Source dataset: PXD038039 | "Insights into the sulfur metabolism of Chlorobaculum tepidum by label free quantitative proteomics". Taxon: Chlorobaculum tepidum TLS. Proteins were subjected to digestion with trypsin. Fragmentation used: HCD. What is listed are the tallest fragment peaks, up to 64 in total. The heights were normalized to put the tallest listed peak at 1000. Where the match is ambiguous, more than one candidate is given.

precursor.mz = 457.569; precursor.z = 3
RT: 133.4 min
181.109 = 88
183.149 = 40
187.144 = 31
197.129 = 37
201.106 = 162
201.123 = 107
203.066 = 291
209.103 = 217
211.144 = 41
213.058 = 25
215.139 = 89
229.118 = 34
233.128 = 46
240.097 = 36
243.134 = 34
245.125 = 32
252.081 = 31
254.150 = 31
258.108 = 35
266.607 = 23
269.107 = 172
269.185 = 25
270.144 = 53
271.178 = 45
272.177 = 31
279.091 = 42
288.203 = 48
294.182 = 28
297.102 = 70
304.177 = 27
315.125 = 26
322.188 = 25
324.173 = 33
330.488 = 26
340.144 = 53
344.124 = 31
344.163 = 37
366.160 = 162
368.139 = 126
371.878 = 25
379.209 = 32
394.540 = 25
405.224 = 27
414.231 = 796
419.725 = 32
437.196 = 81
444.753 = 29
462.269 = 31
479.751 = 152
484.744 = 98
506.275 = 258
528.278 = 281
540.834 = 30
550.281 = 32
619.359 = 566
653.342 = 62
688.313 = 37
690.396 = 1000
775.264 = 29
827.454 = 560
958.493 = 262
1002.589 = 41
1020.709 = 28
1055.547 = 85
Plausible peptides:
  SDIPMHALSMLR, 0.99
PTMs: none
Monoisotopic mass: 1369.6846 Da
Cleavages seen: 8 of 11
Protein: Aconitate hydratase B (acn, Q8KEY9)
Precursor neutral mass: 1369.685 Da
Fragment matches: HA-CO internal 181.109; IP-CO internal 183.149; LS internal 201.123; b2 203.066; HA internal 209.103; IP internal 211.144; DI internal 229.118; y4-NH3++ 245.125; MH internal 269.107; y2-NH3 271.178; y2 288.203; HAL internal 322.188; MHA internal 340.144; PMH internal 366.160; y7-H2O++ 405.224; y7++ 414.231; PMHA internal 437.196; y8++ 479.751; y4 506.275; y9++ 528.278; PMHAL internal 550.281; y5 619.359; y6 690.396; y7 827.454; y8 958.493; y9 1055.547